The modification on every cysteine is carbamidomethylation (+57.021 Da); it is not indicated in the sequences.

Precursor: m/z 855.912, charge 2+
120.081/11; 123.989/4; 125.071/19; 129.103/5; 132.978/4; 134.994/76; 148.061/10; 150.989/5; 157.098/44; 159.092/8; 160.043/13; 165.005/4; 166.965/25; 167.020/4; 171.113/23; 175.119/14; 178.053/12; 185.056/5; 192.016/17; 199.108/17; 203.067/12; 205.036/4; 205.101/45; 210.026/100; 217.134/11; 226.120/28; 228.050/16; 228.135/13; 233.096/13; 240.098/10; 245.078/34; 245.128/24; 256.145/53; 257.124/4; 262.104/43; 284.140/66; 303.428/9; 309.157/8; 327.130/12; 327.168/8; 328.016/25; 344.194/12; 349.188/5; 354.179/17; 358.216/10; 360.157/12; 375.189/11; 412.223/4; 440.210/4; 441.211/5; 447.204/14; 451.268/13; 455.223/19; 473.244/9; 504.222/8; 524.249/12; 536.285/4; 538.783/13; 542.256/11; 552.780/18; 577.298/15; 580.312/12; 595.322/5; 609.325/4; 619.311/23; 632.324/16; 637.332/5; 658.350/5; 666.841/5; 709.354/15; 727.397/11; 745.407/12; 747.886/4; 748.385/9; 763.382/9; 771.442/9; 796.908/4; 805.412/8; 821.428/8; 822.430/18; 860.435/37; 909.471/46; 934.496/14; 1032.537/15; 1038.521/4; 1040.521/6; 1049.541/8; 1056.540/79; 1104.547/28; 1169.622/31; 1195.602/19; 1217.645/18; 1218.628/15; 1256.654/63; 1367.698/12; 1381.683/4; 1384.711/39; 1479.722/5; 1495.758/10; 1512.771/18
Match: TMPWYGKIDPFINE [0.90]
Modified residues: none | Molecular formula: C81H115N17O22S | Calculated mass: 1709.8123 Da | Intensity explained: 14%
Peak labels: a2 at 205.101, y2 at 262.104, y2-NH3 at 245.078, y5 at 619.311, y10 at 1195.602, y9 at 1032.537, b2 at 233.096, y3 at 375.189, immonium F at 120.081, y1 at 148.061, immonium W at 159.092, y11 at 1381.683

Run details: Enzyme used for proteolysis: trypsin. The mass spectrometer used was Q Exactive HF, with HCD as the fragmentation method.